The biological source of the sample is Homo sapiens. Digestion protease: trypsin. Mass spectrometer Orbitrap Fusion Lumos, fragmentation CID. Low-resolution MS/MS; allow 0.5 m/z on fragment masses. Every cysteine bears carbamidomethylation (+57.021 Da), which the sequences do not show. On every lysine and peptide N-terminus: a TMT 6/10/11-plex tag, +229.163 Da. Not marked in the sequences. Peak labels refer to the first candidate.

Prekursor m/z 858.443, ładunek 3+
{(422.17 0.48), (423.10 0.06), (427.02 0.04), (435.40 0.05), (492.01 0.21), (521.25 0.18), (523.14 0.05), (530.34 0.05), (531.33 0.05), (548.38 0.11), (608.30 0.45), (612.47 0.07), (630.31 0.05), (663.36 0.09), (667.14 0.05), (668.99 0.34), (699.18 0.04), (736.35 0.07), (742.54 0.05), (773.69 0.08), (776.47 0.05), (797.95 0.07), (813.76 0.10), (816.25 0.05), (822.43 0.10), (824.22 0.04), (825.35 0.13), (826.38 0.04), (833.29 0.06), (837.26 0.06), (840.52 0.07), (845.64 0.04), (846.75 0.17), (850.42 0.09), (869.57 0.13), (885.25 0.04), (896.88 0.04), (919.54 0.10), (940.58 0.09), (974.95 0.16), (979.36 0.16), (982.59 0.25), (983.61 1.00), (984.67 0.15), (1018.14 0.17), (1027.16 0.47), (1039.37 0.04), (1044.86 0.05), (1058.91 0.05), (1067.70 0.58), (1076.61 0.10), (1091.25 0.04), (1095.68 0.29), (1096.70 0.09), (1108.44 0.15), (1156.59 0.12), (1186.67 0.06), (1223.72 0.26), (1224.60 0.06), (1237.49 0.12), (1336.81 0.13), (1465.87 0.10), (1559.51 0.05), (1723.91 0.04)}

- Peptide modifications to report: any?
  No reportable modification.

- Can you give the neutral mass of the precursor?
  With 1.00728 as the proton mass, (m/z − 1.00728) × 3 = 2572.307 Da.

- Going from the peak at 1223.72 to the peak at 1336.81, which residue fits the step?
  The two peaks differ by 113.09; this matches leucine or isoleucine (L/I), residue mass 113.08.

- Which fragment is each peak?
  422.17  y3
521.25  y4
608.30  y5
736.35  y6
850.42  y7
979.36  y8
1108.44  y9
1237.49  y10
869.57  b6
982.59  b7
492.01  b7^2+
1095.68  b8
548.38  b8^2+
1223.72  b9
1336.81  b10
668.99  b10^2+
1465.87  b11
797.95  b12^2+
1723.91  b13
919.54  b14^2+
983.61  b15^2+
1027.16  b16^2+
1076.61  b17^2+
1156.59  b18^2+
833.29  y7-NH3
1018.14  b16-H2O^2+
1067.70  b17-H2O^2+ or a8
423.10  y3 isotope
1096.70  b8 isotope
1224.60  b9 isotope

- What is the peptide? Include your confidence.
  VGLNQQLLQLEEENQSVCSR, probability 99%